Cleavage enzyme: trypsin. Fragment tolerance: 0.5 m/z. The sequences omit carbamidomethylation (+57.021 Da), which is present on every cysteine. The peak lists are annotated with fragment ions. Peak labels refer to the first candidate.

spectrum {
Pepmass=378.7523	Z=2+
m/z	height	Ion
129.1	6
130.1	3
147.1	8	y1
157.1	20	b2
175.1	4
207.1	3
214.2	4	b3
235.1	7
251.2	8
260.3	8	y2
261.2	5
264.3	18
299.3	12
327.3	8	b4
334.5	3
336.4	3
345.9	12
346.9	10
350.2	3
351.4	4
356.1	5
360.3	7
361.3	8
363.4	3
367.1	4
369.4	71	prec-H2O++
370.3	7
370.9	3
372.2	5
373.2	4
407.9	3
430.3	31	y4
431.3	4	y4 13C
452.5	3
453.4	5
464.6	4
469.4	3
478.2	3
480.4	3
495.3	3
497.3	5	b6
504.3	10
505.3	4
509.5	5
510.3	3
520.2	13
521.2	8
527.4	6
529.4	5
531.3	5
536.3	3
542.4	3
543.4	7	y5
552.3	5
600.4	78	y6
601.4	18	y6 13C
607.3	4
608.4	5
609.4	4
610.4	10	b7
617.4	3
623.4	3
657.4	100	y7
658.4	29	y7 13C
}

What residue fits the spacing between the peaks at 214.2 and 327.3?
The residue matching the gap of 113.1 is leucine or isoleucine (L/I), residue mass 113.1.

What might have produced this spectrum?
VGGIGLIK
Chance of being right: 99%

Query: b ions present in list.
b2, b3, b4, b6 and b7.